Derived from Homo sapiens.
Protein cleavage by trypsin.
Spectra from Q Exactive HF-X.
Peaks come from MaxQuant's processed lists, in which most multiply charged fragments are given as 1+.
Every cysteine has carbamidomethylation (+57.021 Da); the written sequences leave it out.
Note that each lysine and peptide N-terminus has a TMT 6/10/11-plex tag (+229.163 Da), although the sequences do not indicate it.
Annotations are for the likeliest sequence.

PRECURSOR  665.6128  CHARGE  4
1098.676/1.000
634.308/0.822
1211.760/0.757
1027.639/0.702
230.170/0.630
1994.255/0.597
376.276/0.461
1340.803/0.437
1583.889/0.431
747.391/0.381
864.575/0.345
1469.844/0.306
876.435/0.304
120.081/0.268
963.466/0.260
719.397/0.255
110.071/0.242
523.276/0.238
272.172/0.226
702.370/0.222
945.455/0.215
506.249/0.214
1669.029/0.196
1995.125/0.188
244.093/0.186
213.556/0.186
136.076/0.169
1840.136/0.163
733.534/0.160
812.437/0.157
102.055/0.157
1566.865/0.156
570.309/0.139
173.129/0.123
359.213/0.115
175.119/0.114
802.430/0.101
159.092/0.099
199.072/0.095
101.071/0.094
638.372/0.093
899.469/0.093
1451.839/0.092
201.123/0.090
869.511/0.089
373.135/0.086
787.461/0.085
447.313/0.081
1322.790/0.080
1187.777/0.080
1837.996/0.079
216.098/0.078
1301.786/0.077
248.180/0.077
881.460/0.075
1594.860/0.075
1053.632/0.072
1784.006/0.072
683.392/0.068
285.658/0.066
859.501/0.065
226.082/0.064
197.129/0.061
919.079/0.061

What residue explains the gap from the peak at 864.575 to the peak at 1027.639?
Observed 163.064, residue mass 163.063, matched to tyrosine (Y).

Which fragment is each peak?
y(1) (376.28); y(2) (733.53); y(3) (864.58); y(4) (1027.64); y(5) (1098.68); y(6) (1211.76); y(7) (1340.80); y(8) (1469.84); y(9) (1583.89); y(11) (1784.01); b(1) (359.21); b(2) (506.25); b(3) (634.31); b(4) (747.39); b(5) (876.44); b(6) (963.47); y(7)-H2O (1322.79); y(8)-H2O (1451.84); y(9)-NH3 (1566.87); b(3)-CH4SO (570.31); b(4)-CH4SO (683.39); b(5)-CH4SO (812.44); b(6)-CH4SO (899.47); b(6)-H2O (945.46); a(4) (719.40); int. SL-CO (173.13); int. SL (201.12); int. NE-CO (216.10); int. NE-H2O (226.08); int. NE (244.09); int. NEE (373.14); immonium Q (101.07); immonium E (102.06); immonium Y (136.08); cleaved tag (230.17)

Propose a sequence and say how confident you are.
EM[Oxidation]QIESLNEELAYMKK
Confidence in the match: confident